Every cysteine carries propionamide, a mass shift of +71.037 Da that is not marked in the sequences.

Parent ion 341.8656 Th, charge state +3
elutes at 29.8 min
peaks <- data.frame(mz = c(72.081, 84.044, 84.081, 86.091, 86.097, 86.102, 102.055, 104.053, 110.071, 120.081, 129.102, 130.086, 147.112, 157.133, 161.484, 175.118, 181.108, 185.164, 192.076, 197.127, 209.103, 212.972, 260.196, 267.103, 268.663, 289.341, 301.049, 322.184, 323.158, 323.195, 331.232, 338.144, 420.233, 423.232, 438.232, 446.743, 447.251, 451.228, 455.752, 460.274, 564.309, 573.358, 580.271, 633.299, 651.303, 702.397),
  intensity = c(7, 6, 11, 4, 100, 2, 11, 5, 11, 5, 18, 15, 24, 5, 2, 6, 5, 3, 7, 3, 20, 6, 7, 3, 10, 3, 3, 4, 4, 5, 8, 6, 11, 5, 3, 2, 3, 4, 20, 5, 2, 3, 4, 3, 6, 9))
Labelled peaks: 147.11 -> y1 +K; 260.20 -> y2 +L; 331.23 -> y3 +A; 460.27 -> y4 +E; 573.36 -> y5 +I; 702.40 -> y6 +E; 420.23 -> y7 2+ +H; 455.75 -> y8 2+ +A; 322.18 -> b3 +LAH; 451.23 -> b4 +E; 564.31 -> b5 +I; 129.10 -> y1-H2O; 130.09 -> y1-NH3; 446.74 -> y8-H2O 2+; 157.13 -> a2; 423.23 -> a4; 181.11 -> int. AH-CO; 209.10 -> int. AH; 338.14 -> int. AHE; 84.04 -> imm. E-H2O; 84.08 -> imm. K-NH3; 86.10 -> imm. L/I; 102.06 -> imm. E; 110.07 -> imm. H
Sequence: LAHEIEALK (confidence 0.99)
Chemical formula: C46H78N12O14
Calculated monoisotopic mass: 1022.5760 Da
Bonds covered: 8 of 8
Species: Bos taurus
Neutral mass: 1022.575 Da

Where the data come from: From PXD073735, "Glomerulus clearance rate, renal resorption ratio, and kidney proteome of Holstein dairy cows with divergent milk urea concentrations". Organism(s): Bos taurus. Conditions of this sample: strain: German Holstein; material: kidney cortex and medulla; medium: total mixed ration, 15% crude protein. Protease: trypsin. Recorded on Q Exactive HF.